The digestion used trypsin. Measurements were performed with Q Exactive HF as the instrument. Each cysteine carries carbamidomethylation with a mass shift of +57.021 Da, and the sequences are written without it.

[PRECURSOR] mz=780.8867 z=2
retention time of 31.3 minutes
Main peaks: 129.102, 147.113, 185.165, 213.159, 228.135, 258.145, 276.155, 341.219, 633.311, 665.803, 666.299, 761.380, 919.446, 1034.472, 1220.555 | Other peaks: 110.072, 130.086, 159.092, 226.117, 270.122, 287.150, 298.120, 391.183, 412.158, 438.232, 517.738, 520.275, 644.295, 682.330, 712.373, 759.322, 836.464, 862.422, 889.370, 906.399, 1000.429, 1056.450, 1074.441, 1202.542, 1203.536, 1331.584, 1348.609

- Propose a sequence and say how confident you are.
  LVQWN[Deamidated]GTGANKDEK [0.99]

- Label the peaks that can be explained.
  a2 at 185.165 | y10 at 1034.472 | b3 at 341.219 | y9 at 919.446 | y11 at 1220.555 | b2 at 213.159 | y1-18 at 129.102 | y12-17^2 at 666.299 | y2 at 276.155 | y12-18^2 at 665.803 | y7 at 761.380 | y2-18 at 258.145 | y1 at 147.113 | y5 at 633.311 | int(VQ) at 228.135 | y12-17 at 1331.584 | b6-17 at 682.330 | y11-17 at 1203.536 | y11-18 at 1202.542 | y10^2 at 517.738 | y3 at 391.183 | y8 at 862.422 | immonium W at 159.092 | y1-17 at 130.086 | y12 at 1348.609

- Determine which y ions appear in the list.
  y1, y2, y3, y5, y7, y8, y9, y10, y11 and y12.

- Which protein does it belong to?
  Actin-modulator (DPMN_121119, A0A9D4GPX7), residues 203 to 216; the same sequence is also encoded elsewhere (other genes: 3).